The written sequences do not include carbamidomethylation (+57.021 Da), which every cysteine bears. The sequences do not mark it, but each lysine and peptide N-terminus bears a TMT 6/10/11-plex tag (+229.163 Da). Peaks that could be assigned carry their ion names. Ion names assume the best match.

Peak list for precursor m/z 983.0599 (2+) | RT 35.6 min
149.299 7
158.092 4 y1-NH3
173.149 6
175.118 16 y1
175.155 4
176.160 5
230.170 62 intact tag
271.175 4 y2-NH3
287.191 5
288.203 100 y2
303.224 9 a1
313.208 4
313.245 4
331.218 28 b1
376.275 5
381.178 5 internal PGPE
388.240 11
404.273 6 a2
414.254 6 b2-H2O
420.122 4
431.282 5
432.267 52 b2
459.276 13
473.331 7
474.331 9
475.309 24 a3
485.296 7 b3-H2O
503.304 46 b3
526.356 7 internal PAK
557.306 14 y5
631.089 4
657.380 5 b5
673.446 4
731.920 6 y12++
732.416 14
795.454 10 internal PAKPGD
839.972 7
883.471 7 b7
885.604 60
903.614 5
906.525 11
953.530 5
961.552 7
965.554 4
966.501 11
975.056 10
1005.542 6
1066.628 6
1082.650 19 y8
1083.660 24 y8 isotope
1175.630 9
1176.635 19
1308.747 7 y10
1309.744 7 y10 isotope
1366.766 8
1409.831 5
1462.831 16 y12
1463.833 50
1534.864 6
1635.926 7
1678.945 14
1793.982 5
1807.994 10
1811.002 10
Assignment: TTAPGPEPAKPGDLR
Conf.: secure
Precursor mass error: -2.2 ppm
Share of listed intensity explained: 56%
Protein: Zinc finger CCCH domain-containing protein 18 (Zc3h18, Q0P678)
Organism: Mus musculus
Residues the ladder does not order: P4-G5, P6-E7, P8-K10, P11-D13

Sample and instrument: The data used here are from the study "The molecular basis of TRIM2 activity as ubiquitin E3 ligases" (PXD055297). Species listed for the study: Homo sapiens and Mus musculus. Recorded for this sample: method: TMT isobaric labelling, high pH reversed-phase fractionation, nanoLC-MS/MS DDA; fraction: fraction 10. The peptides come from proteins digested with trypsin. Fragmentation type: HCD.